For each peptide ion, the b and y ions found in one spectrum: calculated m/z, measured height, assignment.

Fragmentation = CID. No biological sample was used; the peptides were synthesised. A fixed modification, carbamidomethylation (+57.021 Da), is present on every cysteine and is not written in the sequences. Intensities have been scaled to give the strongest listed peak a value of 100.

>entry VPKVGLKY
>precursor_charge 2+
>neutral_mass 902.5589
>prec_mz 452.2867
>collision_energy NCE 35
182.081 | 10 y1; 197.128 | 4 b2; 310.176 | 5 y2; 325.223 | 4 b3; 354.226 | 24 y6^2; 361.750 | 23 b7^2; 402.753 | 100 y7^2; 423.260 | 1 y3; 424.292 | 7 b4; 480.282 | 7 y4;
481.313 | 3 b5; 579.350 | 11 y5; 594.397 | 8 b6; 707.445 | 12 y6; 722.492 | 9 b7; 804.498 | 13 y7
END

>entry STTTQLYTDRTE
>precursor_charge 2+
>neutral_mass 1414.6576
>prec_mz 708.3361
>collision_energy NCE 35
249.108 | 13 y2; 391.182 | 4 b4; 405.209 | 16 y3; 449.219 | 2 y7^2; 513.249 | 6 y8^2; 519.241 | 13 b5; 520.236 | 32 y4; 563.772 | 5 y9^2; 584.286 | 22 b10^2; 614.296 | 61 y10^2;
621.284 | 90 y5; 632.325 | 30 b6; 634.810 | 63 b11^2; 664.820 | 11 y11^2; 784.347 | 100 y6; 795.388 | 20 b7; 896.436 | 12 b8; 897.431 | 64 y7; 1011.463 | 10 b9; 1025.490 | 22 y8;
1126.537 | 14 y9; 1167.564 | 41 b10; 1227.585 | 6 y10; 1268.612 | 8 b11
END

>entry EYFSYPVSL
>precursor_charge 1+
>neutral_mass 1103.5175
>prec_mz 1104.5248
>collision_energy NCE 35
415.255 | 100 y4; 440.182 | 2 b3; 527.214 | 3 b4; 578.318 | 15 y5; 665.350 | 8 y6; 690.277 | 25 b5; 787.330 | 2 b6; 812.419 | 9 y7; 886.398 | 15 b7; 973.430 | 17 b8
END

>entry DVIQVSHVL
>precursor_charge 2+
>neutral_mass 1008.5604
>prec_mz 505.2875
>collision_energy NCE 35
215.103 | 34 b2; 231.170 | 12 y2; 328.187 | 27 b3; 341.698 | 3 y6^2; 368.229 | 41 y3; 390.206 | 14 b7^2; 398.240 | 100 y7^2; 439.740 | 14 b8^2; 447.774 | 1 y8^2; 455.261 | 61 y4;
456.245 | 28 b4; 554.330 | 48 y5; 555.314 | 53 b5; 642.346 | 34 b6; 682.388 | 63 y6; 779.405 | 30 b7; 795.472 | 52 y7; 878.473 | 48 b8
END

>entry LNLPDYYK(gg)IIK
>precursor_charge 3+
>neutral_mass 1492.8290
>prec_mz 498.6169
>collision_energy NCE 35
147.113 | 3 y1; 228.134 | 36 b2; 260.197 | 9 y2; 308.213 | 3 y4^2; 341.218 | 17 b3; 373.281 | 10 y3; 389.745 | 11 y5^2; 471.276 | 41 y6^2; 528.790 | 4 y7^2; 553.298 | 15 b5;
561.285 | 4 b8^2; 577.316 | 71 y8^2; 615.419 | 18 y4; 617.827 | 5 b9^2; 633.858 | 100 y9^2; 674.369 | 6 b10^2; 690.880 | 33 y10^2; 716.361 | 11 b6; 778.482 | 6 y5; 879.425 | 4 b7;
941.545 | 1 y6; 1121.563 | 2 b8; 1153.625 | 2 y8
END

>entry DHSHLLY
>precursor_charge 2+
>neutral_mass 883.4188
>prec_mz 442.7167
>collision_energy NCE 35
182.081 | 43 y1; 253.093 | 14 b2; 295.165 | 35 y2; 352.180 | 100 b6^2; 385.203 | 7 y6^2; 408.249 | 2 y3; 477.184 | 7 b4; 590.268 | 45 b5; 632.340 | 6 y5; 703.352 | 39 b6
END

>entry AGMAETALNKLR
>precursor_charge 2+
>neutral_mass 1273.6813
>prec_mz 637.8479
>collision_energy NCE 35
260.106 | 9 b3; 288.203 | 11 y2; 331.143 | 7 b4; 357.735 | 2 y6^2; 408.259 | 6 y7^2; 416.298 | 11 y3; 460.186 | 7 b5; 472.780 | 9 y8^2; 508.298 | 49 y9^2; 530.341 | 36 y4;
561.234 | 5 b6; 573.819 | 38 y10^2; 602.329 | 30 y11^2; 643.425 | 34 y5; 714.462 | 56 y6; 745.355 | 5 b8; 815.510 | 100 y7; 859.398 | 2 b9; 944.552 | 52 y8; 987.493 | 4 b10;
1015.589 | 33 y9; 1100.577 | 12 b11; 1146.630 | 3 y10
END

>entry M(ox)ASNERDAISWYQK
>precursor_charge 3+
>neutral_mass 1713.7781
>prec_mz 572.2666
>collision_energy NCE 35
219.080 | 10 b2; 356.177 | 10 y5^2; 410.666 | 5 b7^2; 412.719 | 2 y6^2; 438.235 | 12 y3; 446.185 | 10 b8^2; 502.727 | 7 b9^2; 505.751 | 2 y8^2; 546.243 | 10 b10^2; 549.197 | 5 b5;
583.801 | 7 y9^2; 624.314 | 12 y4; 639.283 | 2 b11^2; 648.323 | 5 y10^2; 705.298 | 27 b6; 711.346 | 59 y5; 748.860 | 100 y12^2; 784.844 | 32 b13^2; 824.430 | 10 y6; 891.362 | 10 b8;
895.467 | 5 y7; 1004.447 | 5 b9
END

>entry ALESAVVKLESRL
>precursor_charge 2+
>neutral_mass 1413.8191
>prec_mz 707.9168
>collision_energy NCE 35
288.203 | 3 y2; 314.171 | 4 b3; 373.232 | 7 y6^2; 375.235 | 40 y3; 401.203 | 3 b4; 422.766 | 3 y7^2; 456.282 | 1 b9^2; 472.240 | 15 b5; 504.278 | 29 y4; 507.819 | 11 y9^2;
551.335 | 45 y10^2; 564.319 | 7 b11^2; 571.309 | 23 b6; 615.856 | 47 y11^2; 617.362 | 68 y5; 642.370 | 57 b12^2; 670.377 | 15 b7; 672.398 | 10 y12^2; 745.457 | 82 y6; 798.472 | 2 b8;
844.525 | 100 y7; 911.556 | 17 b9; 943.594 | 56 y8; 1014.631 | 15 y9; 1040.599 | 27 b10; 1101.663 | 22 y10; 1127.631 | 2 b11; 1230.705 | 13 y11
END

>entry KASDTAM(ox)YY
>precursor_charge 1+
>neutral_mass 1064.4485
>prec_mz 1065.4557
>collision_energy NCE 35
345.145 | 2 y2; 402.198 | 22 b4; 492.180 | 8 y3; 503.246 | 7 b5; 574.283 | 36 b6; 664.265 | 8 y5; 721.319 | 32 b7; 779.292 | 3 y6; 866.324 | 36 y7; 884.382 | 100 b8;
937.361 | 8 y8
END

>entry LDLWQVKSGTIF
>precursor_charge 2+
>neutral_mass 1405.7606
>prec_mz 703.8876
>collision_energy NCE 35
229.118 | 2 b2; 279.170 | 11 y2; 342.202 | 12 b3; 380.218 | 2 y3; 437.239 | 2 y4; 440.250 | 1 y8^2; 442.255 | 3 b7^2; 485.771 | 2 b8^2; 514.282 | 2 b9^2; 524.271 | 12 y5;
528.282 | 28 b4; 533.290 | 8 y9^2; 564.806 | 21 b10^2; 589.832 | 23 y10^2; 621.348 | 42 b11^2; 647.346 | 9 y11^2; 652.366 | 100 y6; 656.340 | 37 b5; 751.435 | 78 y7; 755.409 | 88 b6;
879.493 | 64 y8; 883.504 | 14 b7; 970.536 | 8 b8; 1027.557 | 8 b9; 1065.573 | 27 y9; 1128.605 | 46 b10; 1178.657 | 5 y10; 1241.689 | 11 b11
END

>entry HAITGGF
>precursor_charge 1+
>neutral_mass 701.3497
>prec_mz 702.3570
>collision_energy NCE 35
209.103 | 39 b2; 223.108 | 4 y2; 280.129 | 17 y3; 322.187 | 86 b3; 381.177 | 21 y4; 423.235 | 55 b4; 480.257 | 85 b5; 494.261 | 97 y5; 537.278 | 100 b6; 565.298 | 23 y6
END